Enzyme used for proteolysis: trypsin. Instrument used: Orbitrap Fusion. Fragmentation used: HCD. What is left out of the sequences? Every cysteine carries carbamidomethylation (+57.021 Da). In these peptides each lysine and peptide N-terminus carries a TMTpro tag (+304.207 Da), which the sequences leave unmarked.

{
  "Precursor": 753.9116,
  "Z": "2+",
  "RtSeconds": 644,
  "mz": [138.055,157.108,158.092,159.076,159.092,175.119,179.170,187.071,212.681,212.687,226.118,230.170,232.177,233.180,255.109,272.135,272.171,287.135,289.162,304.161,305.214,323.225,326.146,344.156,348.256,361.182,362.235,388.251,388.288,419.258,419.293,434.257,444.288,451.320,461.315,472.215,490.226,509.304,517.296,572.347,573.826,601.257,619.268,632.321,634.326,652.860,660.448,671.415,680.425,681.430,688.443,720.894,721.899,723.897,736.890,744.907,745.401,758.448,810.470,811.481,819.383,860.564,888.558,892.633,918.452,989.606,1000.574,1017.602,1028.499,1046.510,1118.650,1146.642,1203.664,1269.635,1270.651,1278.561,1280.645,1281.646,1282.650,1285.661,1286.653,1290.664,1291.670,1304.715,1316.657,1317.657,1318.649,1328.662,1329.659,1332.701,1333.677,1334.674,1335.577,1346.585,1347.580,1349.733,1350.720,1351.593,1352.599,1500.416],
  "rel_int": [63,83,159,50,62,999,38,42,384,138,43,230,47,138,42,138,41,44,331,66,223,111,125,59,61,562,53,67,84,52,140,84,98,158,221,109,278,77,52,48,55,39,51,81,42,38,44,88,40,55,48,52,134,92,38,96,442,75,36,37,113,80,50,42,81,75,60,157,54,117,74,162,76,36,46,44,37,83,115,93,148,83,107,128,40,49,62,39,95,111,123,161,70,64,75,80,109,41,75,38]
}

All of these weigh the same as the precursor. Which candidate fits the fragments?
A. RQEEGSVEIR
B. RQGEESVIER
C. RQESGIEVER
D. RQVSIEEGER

Final answer: D, RQVSIEEGER.

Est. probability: 99%
Peak labels: y1 = 175.12, y3 = 361.18, prec-17^2 = 745.40, y4 = 490.23, whole tag = 305.21, b1 = 461.32, b7 = 1146.64, y1-17 = 158.09, b6 = 1017.60, a9 = 1304.72, y9 = 1046.51, y7 = 819.38, b9 = 1332.70, y4-18 = 472.22, prec-18^2 = 744.91, b3-17 = 671.42, y1-18 = 157.11, y8 = 918.45, a5 = 860.56, b6^2 = 509.30, b8 = 1203.66, a6 = 989.61, b4-17 = 758.45, a7 = 1118.65, y2 = 304.16, b6-17 = 1000.57, y3-17 = 344.16, b7^2 = 573.83, y9-18 = 1028.50, y5 = 619.27, b5 = 888.56, internal-EG-28 = 159.08, b2-17 = 572.35, b3 = 688.44, a3 = 660.45, y2-17 = 287.14, internal-EG = 187.07, y5-18 = 601.26